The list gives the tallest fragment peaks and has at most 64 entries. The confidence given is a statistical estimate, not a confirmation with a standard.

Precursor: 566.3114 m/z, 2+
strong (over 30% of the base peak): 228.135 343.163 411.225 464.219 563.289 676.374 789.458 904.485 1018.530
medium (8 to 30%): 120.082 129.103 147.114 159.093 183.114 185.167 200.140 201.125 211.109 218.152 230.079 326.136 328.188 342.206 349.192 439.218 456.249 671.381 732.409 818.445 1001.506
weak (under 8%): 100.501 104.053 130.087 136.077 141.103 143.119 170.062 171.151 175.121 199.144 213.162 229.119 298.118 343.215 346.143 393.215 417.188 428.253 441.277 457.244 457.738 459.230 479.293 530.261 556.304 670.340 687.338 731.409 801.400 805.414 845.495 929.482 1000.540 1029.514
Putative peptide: INDLLVDMAK [very strong]
Modifications: none
Intensity explained: 76%
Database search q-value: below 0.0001
Neutral mass: 1130.608 Da
Residues the ladder does not order: none
Peak identities: imm M = 104.053, y1-H2O = 129.103, y1-NH3 = 130.087, y1 = 147.114, int(LV-CO) = 185.167, a2 = 200.140, y2-NH3 = 201.125, b2-NH3 = 211.109, int(LV) = 213.162, y2 = 218.152, b2 = 228.135, int(DL) = 229.119, int(ND) = 230.079, b3-NH3 = 326.136, int(LVD) = 328.188, int(DLL) = 342.206, b3 = 343.163, int(VDM) = 346.143, y3 = 349.192, a4 = 428.253, b4-NH3 = 439.218, int(DLLV) = 441.277, b4 = 456.249, int(LVDM) = 459.230, y4 = 464.219, y5 = 563.289, y6 = 676.374, y7 = 789.458, y8 = 904.485, y9-NH3 = 1001.506, y9 = 1018.530

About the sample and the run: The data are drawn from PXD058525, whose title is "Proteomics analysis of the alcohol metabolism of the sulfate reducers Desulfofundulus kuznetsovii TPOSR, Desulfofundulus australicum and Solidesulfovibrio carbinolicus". Sample conditions: material: cells; genotype: wild type; treatment: electron donor: methanol; dose: 20 mM; medium: sulfate basal medium with cobalt and vitamin B12; time: mid-exponential phase. Cleavage enzyme: trypsin. How were the spectra acquired? On Orbitrap Exploris 480, using HCD.